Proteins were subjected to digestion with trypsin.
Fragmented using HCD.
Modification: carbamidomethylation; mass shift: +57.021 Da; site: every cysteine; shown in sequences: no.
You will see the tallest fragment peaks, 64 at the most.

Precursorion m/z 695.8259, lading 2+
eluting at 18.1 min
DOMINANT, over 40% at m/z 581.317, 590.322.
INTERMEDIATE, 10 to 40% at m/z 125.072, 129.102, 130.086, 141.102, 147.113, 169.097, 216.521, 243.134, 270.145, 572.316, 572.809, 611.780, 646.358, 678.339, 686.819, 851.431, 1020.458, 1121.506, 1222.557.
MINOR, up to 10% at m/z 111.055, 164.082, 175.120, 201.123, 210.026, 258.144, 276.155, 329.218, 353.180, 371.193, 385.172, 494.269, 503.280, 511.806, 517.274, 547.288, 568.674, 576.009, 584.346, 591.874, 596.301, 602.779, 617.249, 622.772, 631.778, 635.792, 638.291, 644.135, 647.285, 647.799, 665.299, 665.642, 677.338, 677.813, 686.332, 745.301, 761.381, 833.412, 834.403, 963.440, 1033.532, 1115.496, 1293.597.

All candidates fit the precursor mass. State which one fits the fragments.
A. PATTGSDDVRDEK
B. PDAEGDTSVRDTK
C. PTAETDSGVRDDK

Option: A; peptide: PATTGSDDVRDEK. Matched ions (b and y): 17 for A, 3 for B and 5 for C.

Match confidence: very strong
Assigned peaks: 129.10 [y1-H2O]; 130.09 [y1-NH3]; 141.10 [a2]; 147.11 [y1]; 169.10 [b2]; 258.14 [y2-H2O]; 270.15 [b3]; 276.16 [y2]; 353.18 [b4-H2O]; 371.19 [b4]; 547.29 [y4]; 602.78 [y11-H2O++]; 611.78 [y11++]; 622.77 [b12++]; 638.29 [y12-H2O++]; 646.36 [y5]; 686.82 [precursor-H2O++]; 745.30 [b8]; 761.38 [y6]; 963.44 [y8]; 1020.46 [y9]; 1115.50 [b11]; 1121.51 [y10]; 1222.56 [y11]; 1293.60 [y12]